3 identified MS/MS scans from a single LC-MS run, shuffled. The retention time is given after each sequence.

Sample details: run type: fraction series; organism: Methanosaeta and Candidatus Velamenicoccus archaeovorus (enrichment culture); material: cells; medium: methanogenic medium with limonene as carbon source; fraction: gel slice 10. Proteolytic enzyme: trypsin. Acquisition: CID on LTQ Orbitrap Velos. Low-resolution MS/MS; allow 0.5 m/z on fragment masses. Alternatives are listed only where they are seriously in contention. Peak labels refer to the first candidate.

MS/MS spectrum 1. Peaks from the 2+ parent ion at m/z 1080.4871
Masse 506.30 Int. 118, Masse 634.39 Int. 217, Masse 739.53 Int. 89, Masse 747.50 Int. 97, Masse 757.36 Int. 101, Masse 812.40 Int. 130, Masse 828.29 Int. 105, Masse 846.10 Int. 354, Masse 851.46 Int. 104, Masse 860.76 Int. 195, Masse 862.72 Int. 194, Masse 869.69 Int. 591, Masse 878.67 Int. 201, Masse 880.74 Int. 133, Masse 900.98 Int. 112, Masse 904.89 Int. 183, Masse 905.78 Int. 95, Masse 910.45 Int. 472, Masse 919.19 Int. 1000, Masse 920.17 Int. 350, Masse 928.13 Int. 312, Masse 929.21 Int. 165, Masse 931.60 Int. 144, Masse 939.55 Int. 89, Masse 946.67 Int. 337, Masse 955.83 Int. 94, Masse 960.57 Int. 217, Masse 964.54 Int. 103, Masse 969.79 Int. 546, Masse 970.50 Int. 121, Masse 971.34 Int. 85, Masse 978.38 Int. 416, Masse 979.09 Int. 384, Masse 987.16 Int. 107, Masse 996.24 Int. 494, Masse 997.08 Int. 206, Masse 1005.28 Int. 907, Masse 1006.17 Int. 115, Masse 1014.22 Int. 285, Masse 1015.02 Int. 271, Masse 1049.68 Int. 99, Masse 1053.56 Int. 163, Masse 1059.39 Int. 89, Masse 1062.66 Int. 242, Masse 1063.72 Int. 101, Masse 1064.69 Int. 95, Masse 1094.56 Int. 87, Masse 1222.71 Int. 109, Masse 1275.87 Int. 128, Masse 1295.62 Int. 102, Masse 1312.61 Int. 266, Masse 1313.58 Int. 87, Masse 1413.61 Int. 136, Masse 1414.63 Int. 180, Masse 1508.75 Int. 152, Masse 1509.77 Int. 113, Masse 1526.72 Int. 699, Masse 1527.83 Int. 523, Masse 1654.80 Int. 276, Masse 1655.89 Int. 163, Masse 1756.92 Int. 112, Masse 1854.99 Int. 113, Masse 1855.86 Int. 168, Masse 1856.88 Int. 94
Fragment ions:
y5: 506.30
y6: 634.39
y7: 747.50
b7-H2O: 757.36
b15²⁺: 878.67
a8: 910.45
b16²⁺: 928.13
b18²⁺ or y18-H2O²⁺: 1014.22
b9: 1053.56
y11: 1222.71
b11-NH3: 1295.62
b11: 1312.61
b11 M+1: 1313.58
b12: 1413.61
b13-H2O: 1508.75
b13-H2O M+1: 1509.77
b13: 1526.72
b13 M+1: 1527.83
b14: 1654.80
b14 M+1: 1655.89
b16: 1854.99
Proposed sequence: DVSENTEYDKMTIQTVTAD
Est. probability: 0.99
Elution time: 51.4 minutes

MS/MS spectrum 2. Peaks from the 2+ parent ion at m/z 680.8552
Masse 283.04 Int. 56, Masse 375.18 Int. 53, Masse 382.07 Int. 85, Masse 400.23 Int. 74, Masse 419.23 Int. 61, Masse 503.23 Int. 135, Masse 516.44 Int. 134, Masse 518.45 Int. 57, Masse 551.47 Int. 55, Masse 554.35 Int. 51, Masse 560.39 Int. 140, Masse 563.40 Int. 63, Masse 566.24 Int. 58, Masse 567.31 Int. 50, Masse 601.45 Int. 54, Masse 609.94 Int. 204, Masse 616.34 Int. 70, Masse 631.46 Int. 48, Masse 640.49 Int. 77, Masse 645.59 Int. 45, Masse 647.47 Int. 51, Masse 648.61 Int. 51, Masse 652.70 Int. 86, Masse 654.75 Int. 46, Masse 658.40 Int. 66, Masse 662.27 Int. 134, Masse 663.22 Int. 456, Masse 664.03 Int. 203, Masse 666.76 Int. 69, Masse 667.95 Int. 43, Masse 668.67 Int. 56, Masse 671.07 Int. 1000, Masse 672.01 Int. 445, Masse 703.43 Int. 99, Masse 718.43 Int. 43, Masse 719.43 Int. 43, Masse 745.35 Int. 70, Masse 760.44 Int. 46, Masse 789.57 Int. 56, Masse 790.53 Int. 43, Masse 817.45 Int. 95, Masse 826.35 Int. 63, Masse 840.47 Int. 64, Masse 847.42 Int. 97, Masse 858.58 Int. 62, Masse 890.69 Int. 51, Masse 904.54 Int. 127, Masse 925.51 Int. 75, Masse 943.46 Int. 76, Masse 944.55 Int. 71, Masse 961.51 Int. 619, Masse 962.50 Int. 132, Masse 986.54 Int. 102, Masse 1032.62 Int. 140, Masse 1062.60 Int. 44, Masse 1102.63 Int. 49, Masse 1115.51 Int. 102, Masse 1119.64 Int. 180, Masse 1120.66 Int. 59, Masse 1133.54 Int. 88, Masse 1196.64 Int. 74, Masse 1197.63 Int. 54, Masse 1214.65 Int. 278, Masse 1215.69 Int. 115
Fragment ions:
y3: 375.18
b5: 400.23
y4: 503.23
y11²⁺: 560.39
y12²⁺: 609.94
y5: 616.34
b8: 658.40
y6: 703.43
b9: 745.35
y7: 817.45
b10-H2O: 840.47
b10: 858.58
y8: 904.54
y9-H2O: 943.46
y9: 961.51
y9 M+1: 962.50
b11: 986.54
y10: 1032.62
y11-NH3: 1102.63
b12: 1115.51
y11: 1119.64
y11 M+1: 1120.66
b13-H2O: 1196.64
b13: 1214.65
b13 M+1: 1215.69
Proposed sequence: AAVSAGSNSIQEVK
Est. probability: 0.99
Elution time: 22.5 minutes

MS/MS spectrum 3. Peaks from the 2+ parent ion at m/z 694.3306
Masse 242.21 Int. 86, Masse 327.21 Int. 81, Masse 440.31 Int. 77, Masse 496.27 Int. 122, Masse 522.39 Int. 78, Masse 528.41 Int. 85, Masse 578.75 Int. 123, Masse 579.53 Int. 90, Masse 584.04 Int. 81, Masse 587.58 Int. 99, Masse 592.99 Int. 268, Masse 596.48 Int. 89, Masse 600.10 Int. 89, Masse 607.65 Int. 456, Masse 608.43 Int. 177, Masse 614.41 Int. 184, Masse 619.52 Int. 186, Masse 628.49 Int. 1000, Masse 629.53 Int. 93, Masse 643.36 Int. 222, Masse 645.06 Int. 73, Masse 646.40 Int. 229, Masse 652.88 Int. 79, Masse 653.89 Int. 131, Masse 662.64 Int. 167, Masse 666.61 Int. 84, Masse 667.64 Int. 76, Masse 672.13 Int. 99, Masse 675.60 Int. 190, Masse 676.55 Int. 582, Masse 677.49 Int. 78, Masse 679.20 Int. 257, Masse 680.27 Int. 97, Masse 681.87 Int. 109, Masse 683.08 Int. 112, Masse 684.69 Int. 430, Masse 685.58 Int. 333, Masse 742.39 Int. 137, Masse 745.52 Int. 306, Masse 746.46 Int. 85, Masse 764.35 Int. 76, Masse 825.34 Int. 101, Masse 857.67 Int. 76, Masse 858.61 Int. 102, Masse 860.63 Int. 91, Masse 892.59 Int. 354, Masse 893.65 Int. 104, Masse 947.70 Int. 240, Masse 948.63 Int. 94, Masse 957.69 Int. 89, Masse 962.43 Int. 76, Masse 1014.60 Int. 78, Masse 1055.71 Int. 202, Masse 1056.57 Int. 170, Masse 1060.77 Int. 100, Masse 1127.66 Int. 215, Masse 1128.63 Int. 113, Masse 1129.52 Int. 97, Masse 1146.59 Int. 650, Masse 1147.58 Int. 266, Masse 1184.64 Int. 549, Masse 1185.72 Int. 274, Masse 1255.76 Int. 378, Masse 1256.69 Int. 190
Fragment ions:
b2: 242.21
y4: 496.27
b9²⁺: 528.41
b10²⁺: 592.99
b6-H2O or b11²⁺: 628.49
y5: 643.36
b6: 646.40
y6: 742.39
b7: 745.52
b7 M+1: 746.46
b8: 892.59
b8 M+1: 893.65
y8: 962.43
b9: 1055.71
b9 M+1: 1056.57
y10: 1146.59
y10 M+1: 1147.58
b10: 1184.64
b10 M+1: 1185.72
b11: 1255.76
b11 M+1: 1256.69
Proposed sequence: KLPSGYVM(+15.99)YEAN
Est. probability: 0.99
Elution time: 34.1 minutes